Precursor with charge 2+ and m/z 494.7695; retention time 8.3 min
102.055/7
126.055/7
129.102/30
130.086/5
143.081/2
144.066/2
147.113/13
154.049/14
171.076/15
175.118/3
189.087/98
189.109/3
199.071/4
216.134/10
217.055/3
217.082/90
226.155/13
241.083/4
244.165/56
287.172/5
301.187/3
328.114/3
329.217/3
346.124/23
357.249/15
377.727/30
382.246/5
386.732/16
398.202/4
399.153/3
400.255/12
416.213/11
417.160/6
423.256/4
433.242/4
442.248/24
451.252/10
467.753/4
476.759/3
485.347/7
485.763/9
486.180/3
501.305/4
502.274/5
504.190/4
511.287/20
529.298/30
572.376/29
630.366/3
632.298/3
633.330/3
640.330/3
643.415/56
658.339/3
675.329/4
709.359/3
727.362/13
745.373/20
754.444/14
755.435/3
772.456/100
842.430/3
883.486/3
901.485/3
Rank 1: SEEASKLPK [almost certain, 99%]
Modified residues: none
Formula: C42H73N11O16
Calculated monoisotopic mass: 987.5237 Da
Precursor error: +0.8 ppm
Share of listed intensity explained: 82%
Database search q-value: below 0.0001
Residues the ladder does not order: none
Ion assignments: 147.113 y1 | 244.165 y2 | 357.249 y3 | 485.347 y4 | 572.376 y5 | 643.415 y6 | 772.456 y7 | 386.732 y7^2 | 451.252 y8^2 | 217.082 b2 | 346.124 b3 | 417.160 b4 | 504.190 b5 | 745.373 b7 | 842.430 b8 | 129.102 y1-H2O | 130.086 y1-NH3 | 226.155 y2-H2O | 754.444 y7-H2O | 755.435 y7-NH3 | 377.727 y7-H2O^2 | 883.486 y8-H2O | 442.248 y8-H2O^2 | 199.071 b2-H2O | 328.114 b3-H2O | 399.153 b4-H2O | 486.180 b5-H2O | 727.362 b7-H2O | 189.087 a2 | 485.763 prec-H2O^2 | 216.134 internal SK | 287.172 internal ASK | 329.217 internal SKL | 400.255 internal ASKL | 416.213 internal EASK | 102.055 imm(E)

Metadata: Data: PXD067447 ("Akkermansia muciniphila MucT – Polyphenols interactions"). Sample source (organism): Akkermansia muciniphila ATCC BAA-835. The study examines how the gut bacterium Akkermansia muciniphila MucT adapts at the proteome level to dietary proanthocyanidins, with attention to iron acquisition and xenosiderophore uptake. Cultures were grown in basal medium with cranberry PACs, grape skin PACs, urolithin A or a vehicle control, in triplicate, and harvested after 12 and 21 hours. Sample conditions: strain: MucT (ATCC BAA-835); material: cells; medium: basal medium; treatment: vehicle control; time: 21 h. The digesting enzyme was trypsin. Spectra were recorded on Orbitrap Exploris 480 using HCD fragmentation.